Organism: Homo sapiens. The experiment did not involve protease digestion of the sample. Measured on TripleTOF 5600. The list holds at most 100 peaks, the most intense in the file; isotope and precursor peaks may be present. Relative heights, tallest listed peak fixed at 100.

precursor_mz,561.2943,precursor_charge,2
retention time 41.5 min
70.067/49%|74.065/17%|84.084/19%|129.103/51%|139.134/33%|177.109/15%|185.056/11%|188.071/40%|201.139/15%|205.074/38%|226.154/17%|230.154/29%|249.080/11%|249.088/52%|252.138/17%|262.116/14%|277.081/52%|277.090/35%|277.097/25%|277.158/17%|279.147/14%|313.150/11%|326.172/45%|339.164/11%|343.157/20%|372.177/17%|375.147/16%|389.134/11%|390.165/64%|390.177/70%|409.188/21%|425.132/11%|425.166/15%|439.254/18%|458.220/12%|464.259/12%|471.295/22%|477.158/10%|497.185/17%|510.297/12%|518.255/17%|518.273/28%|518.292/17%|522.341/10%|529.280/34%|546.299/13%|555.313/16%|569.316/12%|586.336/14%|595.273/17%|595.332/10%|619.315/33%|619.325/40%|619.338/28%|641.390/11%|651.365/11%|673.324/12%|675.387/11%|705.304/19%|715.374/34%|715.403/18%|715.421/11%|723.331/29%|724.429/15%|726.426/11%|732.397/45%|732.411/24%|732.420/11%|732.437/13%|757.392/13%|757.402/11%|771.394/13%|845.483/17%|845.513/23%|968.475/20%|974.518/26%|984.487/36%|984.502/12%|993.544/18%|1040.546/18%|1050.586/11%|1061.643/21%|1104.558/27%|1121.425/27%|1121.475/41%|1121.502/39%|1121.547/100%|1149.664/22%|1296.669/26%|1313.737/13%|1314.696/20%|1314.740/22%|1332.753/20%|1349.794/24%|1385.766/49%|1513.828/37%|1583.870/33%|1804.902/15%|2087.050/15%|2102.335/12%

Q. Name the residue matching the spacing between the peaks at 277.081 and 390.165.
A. With a residue mass of 113.084, leucine or isoleucine (L/I) matches the gap of 113.084.

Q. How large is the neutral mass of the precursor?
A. Taking the proton mass 1.00728 off the m/z and then multiplying by 2 gives 1120.574 Da.

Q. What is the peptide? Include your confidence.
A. M[+15.9949]ELLTKQGW
Conf.: 90%

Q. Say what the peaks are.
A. 390.177 = y3 | 390.165 = b3 | 249.088 = a2 | 277.081 = b2 | 732.397 = b6 | 715.374 = b6-NH3 | 529.280 = precursor-CH4SO²⁺ | 619.315 = y5 | 518.273 = y4 | 974.518 = y8 | 439.254 = b4-CH4SO | 845.483 = y7 | 262.116 = y2

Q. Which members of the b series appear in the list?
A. b2, b3 and b6.

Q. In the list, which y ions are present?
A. y2, y3, y4, y5, y7 and y8.

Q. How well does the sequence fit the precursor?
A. The error is +13.7 ppm, given a calculated m/z of 561.2866.

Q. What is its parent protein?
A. Ubiquitin-conjugating enzyme E2 Q1 (UBE2Q1, Q7Z7E8), residues 352 to 360; it is shared, with other genes numbering 1.